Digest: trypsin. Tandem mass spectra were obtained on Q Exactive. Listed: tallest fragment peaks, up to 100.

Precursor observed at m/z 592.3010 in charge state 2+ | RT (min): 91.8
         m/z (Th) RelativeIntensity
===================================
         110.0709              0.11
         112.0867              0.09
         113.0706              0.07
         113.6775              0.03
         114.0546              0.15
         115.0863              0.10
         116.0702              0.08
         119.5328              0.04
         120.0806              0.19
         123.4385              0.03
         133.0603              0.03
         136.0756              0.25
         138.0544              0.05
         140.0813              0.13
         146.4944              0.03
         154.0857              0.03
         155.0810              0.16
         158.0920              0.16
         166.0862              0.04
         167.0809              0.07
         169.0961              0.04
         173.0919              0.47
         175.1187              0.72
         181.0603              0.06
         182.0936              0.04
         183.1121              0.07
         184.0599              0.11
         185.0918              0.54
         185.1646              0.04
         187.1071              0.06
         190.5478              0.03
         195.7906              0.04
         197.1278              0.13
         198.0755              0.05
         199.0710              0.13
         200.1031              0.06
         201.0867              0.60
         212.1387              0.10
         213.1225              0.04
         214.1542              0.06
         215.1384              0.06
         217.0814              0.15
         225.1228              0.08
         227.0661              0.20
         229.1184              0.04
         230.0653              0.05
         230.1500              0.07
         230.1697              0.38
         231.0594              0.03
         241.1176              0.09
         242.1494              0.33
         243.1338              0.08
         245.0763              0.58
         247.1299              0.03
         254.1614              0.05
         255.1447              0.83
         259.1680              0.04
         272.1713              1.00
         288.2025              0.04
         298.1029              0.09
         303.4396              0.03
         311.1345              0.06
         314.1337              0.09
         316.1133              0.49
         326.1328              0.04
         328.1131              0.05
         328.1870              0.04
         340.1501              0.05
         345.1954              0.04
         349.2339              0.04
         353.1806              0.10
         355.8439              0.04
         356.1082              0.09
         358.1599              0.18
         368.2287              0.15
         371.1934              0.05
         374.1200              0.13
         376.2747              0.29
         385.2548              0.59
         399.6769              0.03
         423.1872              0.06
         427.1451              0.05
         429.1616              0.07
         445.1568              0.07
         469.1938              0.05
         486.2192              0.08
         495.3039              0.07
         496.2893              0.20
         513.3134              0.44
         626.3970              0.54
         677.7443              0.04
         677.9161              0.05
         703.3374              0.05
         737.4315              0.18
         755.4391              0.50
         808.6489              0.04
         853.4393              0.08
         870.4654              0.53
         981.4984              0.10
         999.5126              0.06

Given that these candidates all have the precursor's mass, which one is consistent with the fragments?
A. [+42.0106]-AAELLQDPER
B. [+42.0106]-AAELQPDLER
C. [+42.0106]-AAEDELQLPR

Final answer: C, [+42.0106]-AAEDELQLPR. Matched b and y ions per candidate: 6 for A, 6 for B and 12 for C.

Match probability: 99%
Peak assignments: 112.09 (immonium R-NH3) | 114.05 (b1) | 158.09 (y1-NH3) | 167.08 (b2-H2O) | 173.09 (int(AE-CO)) | 175.12 (y1) | 185.09 (b2) | 201.09 (int(AE)) | 214.15 (int(LQ-CO)) | 215.14 (int(EL-CO)) | 217.08 (int(ED-CO)) | 225.12 (int(EL-H2O)) | 227.07 (int(ED-H2O)) | 242.15 (int(LQ)) | 243.13 (int(EL)) | 245.08 (int(ED)) | 254.16 (y2-H2O) | 255.14 (y2-NH3) | 272.17 (y2) | 298.10 (int(AED-H2O)) | 314.13 (b3) | 316.11 (int(AED)) | 340.15 (int(DEL-H2O)) | 353.18 (int(ELQ-H2O)) | 356.11 (int(EDE-H2O)) | 358.16 (int(DEL)) | 368.23 (y3-NH3) | 371.19 (int(ELQ)) | 374.12 (int(EDE)) | 385.25 (y3) | 429.16 (b4) | 445.16 (int(AEDE)) | 486.22 (int(DELQ)) | 495.30 (y4-H2O) | 496.29 (y4-NH3) | 513.31 (y4) | 626.40 (y5) | 737.43 (y6-H2O) | 755.44 (y6) | 853.44 (y7-NH3) | 870.47 (y7) | 981.50 (y8-H2O) | 999.51 (y8)